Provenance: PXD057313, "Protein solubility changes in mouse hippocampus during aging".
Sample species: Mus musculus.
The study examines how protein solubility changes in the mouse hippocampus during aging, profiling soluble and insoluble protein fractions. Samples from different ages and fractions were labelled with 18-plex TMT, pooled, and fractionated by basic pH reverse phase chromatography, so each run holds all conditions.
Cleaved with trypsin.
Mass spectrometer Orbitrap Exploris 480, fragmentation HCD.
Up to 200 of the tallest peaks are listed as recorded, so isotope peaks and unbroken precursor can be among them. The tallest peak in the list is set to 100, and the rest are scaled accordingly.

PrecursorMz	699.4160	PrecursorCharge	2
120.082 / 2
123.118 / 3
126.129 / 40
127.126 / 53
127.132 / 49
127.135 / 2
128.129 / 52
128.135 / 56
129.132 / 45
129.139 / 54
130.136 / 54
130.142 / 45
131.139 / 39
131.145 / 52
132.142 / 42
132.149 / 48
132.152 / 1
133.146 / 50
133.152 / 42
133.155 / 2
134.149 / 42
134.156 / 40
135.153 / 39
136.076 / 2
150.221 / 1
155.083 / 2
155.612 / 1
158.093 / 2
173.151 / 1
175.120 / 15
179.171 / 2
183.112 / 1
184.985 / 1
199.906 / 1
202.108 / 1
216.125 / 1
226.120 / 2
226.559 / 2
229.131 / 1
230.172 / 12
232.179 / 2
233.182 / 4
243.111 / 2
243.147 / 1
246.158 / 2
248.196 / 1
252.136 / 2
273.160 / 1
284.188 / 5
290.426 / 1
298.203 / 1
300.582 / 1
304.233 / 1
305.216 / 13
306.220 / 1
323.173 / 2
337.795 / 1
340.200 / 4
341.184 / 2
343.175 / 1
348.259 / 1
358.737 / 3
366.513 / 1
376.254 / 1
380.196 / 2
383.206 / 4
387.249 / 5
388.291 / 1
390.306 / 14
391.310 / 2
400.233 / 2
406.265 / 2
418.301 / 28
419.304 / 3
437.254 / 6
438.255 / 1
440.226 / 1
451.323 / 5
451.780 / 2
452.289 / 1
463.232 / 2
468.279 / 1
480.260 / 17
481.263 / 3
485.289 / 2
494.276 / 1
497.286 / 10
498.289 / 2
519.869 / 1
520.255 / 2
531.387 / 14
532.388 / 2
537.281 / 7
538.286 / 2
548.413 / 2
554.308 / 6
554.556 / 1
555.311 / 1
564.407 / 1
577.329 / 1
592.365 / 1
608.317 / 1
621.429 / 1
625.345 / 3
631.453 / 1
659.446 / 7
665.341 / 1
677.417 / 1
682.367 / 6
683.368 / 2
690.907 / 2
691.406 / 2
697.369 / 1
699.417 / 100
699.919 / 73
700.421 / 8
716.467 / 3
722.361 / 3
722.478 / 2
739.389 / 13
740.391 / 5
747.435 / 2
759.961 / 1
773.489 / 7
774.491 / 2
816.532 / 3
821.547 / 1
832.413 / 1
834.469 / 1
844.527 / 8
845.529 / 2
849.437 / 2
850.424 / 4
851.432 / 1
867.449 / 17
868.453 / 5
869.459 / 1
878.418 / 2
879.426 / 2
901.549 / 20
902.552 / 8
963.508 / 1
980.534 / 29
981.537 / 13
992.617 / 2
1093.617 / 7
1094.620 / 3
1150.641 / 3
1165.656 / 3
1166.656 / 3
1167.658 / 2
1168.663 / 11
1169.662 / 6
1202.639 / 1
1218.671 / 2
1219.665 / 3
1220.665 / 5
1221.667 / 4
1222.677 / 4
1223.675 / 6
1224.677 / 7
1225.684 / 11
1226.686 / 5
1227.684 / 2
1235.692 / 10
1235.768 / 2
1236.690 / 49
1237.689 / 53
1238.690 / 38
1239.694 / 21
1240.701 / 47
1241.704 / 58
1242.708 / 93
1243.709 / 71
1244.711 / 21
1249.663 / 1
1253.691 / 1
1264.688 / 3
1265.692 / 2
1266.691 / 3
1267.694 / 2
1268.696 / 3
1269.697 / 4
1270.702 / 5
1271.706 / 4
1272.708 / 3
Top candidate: [TMTpro]-LLQGGAGPPGAR
Confidence: firm, 99%
PTMs: a TMTpro tag on the N-terminus
Molecular formula: C55[13C]7H105N17[15N]2O17
Monoisotopic mass: 1396.8111 Da
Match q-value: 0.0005
Protein match: ubiquitinyl hydrolase 1 (Usp35, M0QWN7)
Protein's organism: Mus musculus
Residues whose order the peaks leave open: P9-G10
Peak annotations: 175.120 y1+, 246.158 y2+, 400.233 y4+, 497.286 y5+, 554.308 y6+, 625.345 y7+, 682.367 y8+, 739.389 y9+, 867.449 y10+, 980.534 y11+, 418.301 b1+, 531.387 b2+, 659.446 b3+, 716.467 b4+, 773.489 b5+, 844.527 b6+, 901.549 b7+, 158.093 y1-NH3+, 229.131 y2-NH3+, 383.206 y4-NH3+, 480.260 y5-NH3+, 537.281 y6-NH3+, 608.317 y7-NH3+, 665.341 y8-NH3+, 722.361 y9-NH3+, 850.424 y10-NH3+, 963.508 y11-NH3+, 390.306 a1+, 631.453 a3+, 816.532 a6+, 690.907 precursor-NH3++, 699.417 precursor++, 226.120 internal AGP, 243.111 internal QGG, 252.136 internal GPP, 323.173 internal AGPP, 305.216 tag ion, 126.129 tag reporter, 127.126 tag reporter, 127.132 tag reporter, 127.135 tag reporter, 128.129 tag reporter, 128.135 tag reporter, 129.132 tag reporter, 129.139 tag reporter, 130.136 tag reporter, 130.142 tag reporter, 131.139 tag reporter, 131.145 tag reporter, 132.142 tag reporter, 132.149 tag reporter, 132.152 tag reporter, 133.146 tag reporter, 133.152 tag reporter, 133.155 tag reporter, 134.149 tag reporter, 134.156 tag reporter, 135.153 tag reporter, 306.220 tag ion isotope, 391.310 a1+ isotope, 419.304 b1+ isotope, 481.263 y5-NH3+ isotope, 498.289 y5+ isotope, 532.388 b2+ isotope, 538.286 y6-NH3+ isotope, 555.311 y6+ isotope, 683.368 y8+ isotope, 691.406 precursor-NH3++ isotope, 699.919 precursor++ isotope, 700.421 precursor++ 2nd isotope, 740.391 y9+ isotope, 774.491 b5+ isotope, 845.529 b6+ isotope, 851.432 y10-NH3+ isotope, 868.453 y10+ isotope, 869.459 y10+ 2nd isotope, 902.552 b7+ isotope, 981.537 y11+ isotope